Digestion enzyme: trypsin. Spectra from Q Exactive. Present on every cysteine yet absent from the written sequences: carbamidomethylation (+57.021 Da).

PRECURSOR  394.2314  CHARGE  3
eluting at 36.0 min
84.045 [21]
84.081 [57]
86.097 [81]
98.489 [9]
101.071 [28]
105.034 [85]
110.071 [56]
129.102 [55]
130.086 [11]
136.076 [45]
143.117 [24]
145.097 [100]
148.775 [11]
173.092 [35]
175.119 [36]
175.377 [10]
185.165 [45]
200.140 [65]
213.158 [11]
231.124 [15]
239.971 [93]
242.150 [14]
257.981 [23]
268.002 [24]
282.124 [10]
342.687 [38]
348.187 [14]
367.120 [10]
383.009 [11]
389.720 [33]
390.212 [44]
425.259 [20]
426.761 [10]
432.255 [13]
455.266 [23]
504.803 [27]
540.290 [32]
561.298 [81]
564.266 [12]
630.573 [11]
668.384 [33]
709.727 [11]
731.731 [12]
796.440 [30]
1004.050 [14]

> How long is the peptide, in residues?
Peptide length = 10 residues.

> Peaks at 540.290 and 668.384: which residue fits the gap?
The peaks are 128.094 apart, matching lysine (K) with residue mass 128.095.

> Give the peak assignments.
175.12 y1+ +R | 425.26 y3+ +LH | 540.29 y4+ +D | 668.38 y5+ +K | 796.44 y6+ +Q | 455.27 y7++ +I | 504.80 y8++ +V | 173.09 b2+ +TA | 389.72 y6-H2O++ | 390.21 y6-NH3++ | 145.10 a2+ | 84.05 immonium Q-NH3 | 84.08 immonium K-NH3 | 86.10 immonium L/I | 101.07 immonium Q | 110.07 immonium H

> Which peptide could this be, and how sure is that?
TAVIQKDLHR
Certainty: 0.99
Runners-up: none close

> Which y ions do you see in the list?
y1, y3, y4, y5, y6, y7 and y8.

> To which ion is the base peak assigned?
That's a2+ at m/z 145.097, in other words the first 2 residues (TA), charge 1+, minus CO.

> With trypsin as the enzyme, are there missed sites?
Missed cleavage count: 1; located after K6.

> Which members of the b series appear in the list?
b2.